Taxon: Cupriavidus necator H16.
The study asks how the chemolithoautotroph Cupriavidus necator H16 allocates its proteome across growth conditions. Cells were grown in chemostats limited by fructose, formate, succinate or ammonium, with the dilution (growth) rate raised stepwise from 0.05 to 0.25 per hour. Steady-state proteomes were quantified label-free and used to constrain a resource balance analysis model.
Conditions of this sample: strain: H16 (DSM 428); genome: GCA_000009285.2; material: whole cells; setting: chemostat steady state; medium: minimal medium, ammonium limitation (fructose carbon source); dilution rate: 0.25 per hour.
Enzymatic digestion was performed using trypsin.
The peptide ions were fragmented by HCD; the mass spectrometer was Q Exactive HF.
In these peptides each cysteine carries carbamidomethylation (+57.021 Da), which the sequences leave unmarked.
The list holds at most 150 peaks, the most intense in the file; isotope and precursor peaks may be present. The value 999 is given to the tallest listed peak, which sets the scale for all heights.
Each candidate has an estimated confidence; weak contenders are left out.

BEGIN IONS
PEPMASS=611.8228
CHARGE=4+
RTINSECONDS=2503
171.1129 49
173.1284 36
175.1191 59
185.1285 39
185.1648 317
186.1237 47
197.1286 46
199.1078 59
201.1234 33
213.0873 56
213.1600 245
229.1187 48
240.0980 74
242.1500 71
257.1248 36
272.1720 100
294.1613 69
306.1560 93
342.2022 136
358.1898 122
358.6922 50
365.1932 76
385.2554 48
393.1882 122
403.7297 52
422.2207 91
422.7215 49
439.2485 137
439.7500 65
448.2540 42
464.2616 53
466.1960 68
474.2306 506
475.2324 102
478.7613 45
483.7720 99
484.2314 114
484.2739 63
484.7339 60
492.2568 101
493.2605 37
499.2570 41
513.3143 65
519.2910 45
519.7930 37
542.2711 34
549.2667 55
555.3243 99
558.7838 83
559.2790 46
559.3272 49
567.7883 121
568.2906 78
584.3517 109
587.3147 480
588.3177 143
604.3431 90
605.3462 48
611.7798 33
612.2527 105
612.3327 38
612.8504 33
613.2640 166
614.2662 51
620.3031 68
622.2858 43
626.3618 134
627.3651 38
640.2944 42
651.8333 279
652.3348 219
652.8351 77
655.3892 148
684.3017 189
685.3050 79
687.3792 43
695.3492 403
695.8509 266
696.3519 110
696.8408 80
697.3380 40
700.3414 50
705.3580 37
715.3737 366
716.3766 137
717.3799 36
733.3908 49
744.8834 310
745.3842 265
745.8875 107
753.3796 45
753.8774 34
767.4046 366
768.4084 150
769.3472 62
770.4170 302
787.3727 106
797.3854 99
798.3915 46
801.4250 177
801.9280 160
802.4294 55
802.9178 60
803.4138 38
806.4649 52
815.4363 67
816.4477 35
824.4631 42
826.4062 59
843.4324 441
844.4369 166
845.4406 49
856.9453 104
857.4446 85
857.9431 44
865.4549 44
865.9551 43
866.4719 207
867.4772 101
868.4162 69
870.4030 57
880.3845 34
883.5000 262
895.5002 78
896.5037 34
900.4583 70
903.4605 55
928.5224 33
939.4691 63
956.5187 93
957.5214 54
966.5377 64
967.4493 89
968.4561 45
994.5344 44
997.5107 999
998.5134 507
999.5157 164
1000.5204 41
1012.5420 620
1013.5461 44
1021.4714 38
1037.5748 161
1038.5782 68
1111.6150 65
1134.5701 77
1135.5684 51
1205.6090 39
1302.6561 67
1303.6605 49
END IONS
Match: RTSELQQLVSPAHPLSSAGYFR, probability 0.99
Mods: none | Elemental formula: C108H170N32O33 | Precursor mass error: +0.5 ppm | Intensity explained: 59% | Bond coverage: 15 of 21 | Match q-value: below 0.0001 | Stretches of unproven order: R1-E4, S17-A18, G19-F21
Interpreted peaks:
- 173.13: LS-CO internal
- 175.12: y1
- 185.16: LV-CO internal
- 201.12: LS internal
- 213.16: LV internal
- 242.15: LQ internal
- 257.12: QQ internal
- 294.16: b5²⁺
- 306.16: PAH internal
- 358.19: b6²⁺
- 358.69: b6²⁺ iso1
- 393.19: SPAH internal
- 422.22: b7²⁺
- 422.72: b7²⁺ iso1
- 474.23: b4
- 475.23: b4 iso1
- 478.76: b8²⁺
- 499.26: y9²⁺
- 519.29: b9-H2O²⁺
- 519.79: b9-H2O²⁺ iso1
- 542.27: y4
- 558.78: y10-H2O²⁺
- 567.79: y10²⁺
- 568.29: y10²⁺ iso1
- 587.31: b5
- 588.32: b5 iso1
- 651.83: y12²⁺
- 652.33: y12²⁺ iso1
- 652.84: y12²⁺ iso2
- 687.38: a6
- 695.35: y13²⁺
- 695.85: y13²⁺ iso1
- 696.35: y13²⁺ iso2
- 700.34: y6
- 715.37: b6
- 716.38: b6 iso1
- 717.38: b6 iso2
- 744.88: y14²⁺
- 745.38: y14²⁺ iso1
- 745.89: y14²⁺ iso2
- 787.37: y7
- 801.43: y15²⁺
- 801.93: y15²⁺ iso1
- 802.43: y15²⁺ iso2
- 815.44: a7
- 826.41: b7-NH3
- 843.43: b7
- 844.44: b7 iso1
- 845.44: b7 iso2
- 856.95: y16-NH3²⁺
- 857.44: y16-NH3²⁺ iso1
- 857.94: y16-NH3²⁺ iso2
- 865.45: y16²⁺
- 865.96: y16²⁺ iso1
- 900.46: y8
- 928.52: a8
- 956.52: b8
- 957.52: b8 iso1
- 997.51: y9
- 998.51: y9 iso1
- 999.52: y9 iso2
- 1000.52: y9 iso3
- 1037.57: b9-H2O
- 1038.58: b9-H2O iso1
- 1134.57: y10
- 1135.57: y10 iso1
- 1205.61: y11
- 1302.66: y12
- 1303.66: y12 iso1
Looks chimeric with: RIINEPTAAALAFGM(ox)DK (3+, m/z 611.99): y4 466.20, y5 613.26, b5 626.36, y6 684.30, y7 797.39, b7 824.46, b8 895.50, b9 966.54